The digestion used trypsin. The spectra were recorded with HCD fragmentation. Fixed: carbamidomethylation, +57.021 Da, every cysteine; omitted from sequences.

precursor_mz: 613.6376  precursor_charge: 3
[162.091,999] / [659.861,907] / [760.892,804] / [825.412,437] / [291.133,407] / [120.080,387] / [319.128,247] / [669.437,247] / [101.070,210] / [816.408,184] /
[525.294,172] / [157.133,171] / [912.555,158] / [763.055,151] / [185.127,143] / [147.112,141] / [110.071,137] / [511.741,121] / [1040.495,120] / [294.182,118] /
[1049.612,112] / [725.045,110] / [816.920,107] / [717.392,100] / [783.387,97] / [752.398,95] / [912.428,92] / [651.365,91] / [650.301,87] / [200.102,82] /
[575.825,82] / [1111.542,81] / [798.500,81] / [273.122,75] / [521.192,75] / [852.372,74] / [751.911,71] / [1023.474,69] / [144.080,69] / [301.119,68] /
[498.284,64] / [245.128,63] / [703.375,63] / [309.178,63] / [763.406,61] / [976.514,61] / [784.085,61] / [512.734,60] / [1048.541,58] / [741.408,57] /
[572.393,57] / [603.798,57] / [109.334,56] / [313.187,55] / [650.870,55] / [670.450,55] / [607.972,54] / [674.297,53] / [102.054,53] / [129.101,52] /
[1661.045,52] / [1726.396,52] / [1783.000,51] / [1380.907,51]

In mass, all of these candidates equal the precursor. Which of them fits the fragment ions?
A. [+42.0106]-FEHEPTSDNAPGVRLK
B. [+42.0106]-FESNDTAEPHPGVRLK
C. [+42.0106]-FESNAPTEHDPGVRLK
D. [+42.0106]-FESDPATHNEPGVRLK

Candidate D. The counts of b and y ions that match are 6 for A, 7 for B, 7 for C and 10 for D.

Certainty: very strong
Interpreted peaks:
  147.112 y1
  572.393 y5
  669.437 y6
  525.294 y9^2+
  575.825 y10^2+
  659.861 y12^2+
  760.892 y14^2+
  825.412 y15^2+
  319.128 b2
  521.192 b4
  129.101 y1-H2O
  816.408 y15-H2O^2+
  301.119 b2-H2O
  162.091 a1
  291.133 a2
  607.972 prec-NH3^3+
  102.054 Imm-E
  110.071 Imm-H
  120.080 Imm-F